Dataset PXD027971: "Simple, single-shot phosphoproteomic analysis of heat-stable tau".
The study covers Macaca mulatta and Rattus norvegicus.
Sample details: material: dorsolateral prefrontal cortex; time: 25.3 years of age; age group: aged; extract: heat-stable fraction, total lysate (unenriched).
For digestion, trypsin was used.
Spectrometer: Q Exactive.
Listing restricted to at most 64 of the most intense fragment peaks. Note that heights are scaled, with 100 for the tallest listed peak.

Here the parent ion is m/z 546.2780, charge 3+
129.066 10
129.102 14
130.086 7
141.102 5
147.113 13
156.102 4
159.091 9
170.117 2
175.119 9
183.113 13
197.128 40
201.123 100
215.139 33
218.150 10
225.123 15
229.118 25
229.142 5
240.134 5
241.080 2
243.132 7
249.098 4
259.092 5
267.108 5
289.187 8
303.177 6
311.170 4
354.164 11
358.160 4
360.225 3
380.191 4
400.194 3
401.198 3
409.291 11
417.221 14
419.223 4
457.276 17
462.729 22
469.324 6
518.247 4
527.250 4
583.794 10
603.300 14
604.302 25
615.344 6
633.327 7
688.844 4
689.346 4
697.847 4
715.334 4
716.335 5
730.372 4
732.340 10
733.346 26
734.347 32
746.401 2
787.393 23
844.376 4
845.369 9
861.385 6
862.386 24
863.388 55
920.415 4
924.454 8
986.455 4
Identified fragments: 147.113 is y1 +K | 218.150 is y2 +A | 289.187 is y3 +A | 360.225 is y4 +A | 457.276 is y5 +P | 229.142 is y5(2+) | 615.344 is y7 +SA | 730.372 is y8 +D | 787.393 is y9 +G | 924.454 is y10 +H | 462.729 is y10(2+) | 527.250 is y11(2+) +E | 583.794 is y12(2+) +L | 633.327 is y13(2+) +V | 697.847 is y14(2+) +E | 243.132 is b2 +EI | 129.102 is y1-H2O | 130.086 is y1-NH3 | 201.123 is y2-NH3 | 518.247 is y11-H2O(2+) | 688.844 is y14-H2O(2+) | 225.123 is b2-H2O | 354.164 is b3-H2O | 215.139 is a2 | 240.134 is internal APA | 249.098 is internal EH-H2O | 267.108 is internal EH | 311.170 is internal APAA | 380.191 is internal LEH | 689.346 is y14-H2O(2+) iso1
Likeliest peptide: EIEVLEHGDSAPAAAK
Probability correct: 0.99
Mass error: +1.1 ppm
Share of listed intensity explained: 48%
Bond coverage: 13 of 15
Source protein: Paralemmin-1 (PALM, A0A1D5Q535)
Protein positions: 247-262
Protein's organism: Macaca mulatta
Measured neutral mass: 1635.812 Da
Residues whose order the peaks leave open: E1-I2, S10-A11
Another precursor seems to contribute: DLEEWNQR (2+), giving 175.119 is y1 | 229.118 is b2 | 303.177 is y2 | 358.160 is b3 | 417.221 is y3 | 603.300 is y4 | 732.340 is y5 | 861.385 is y6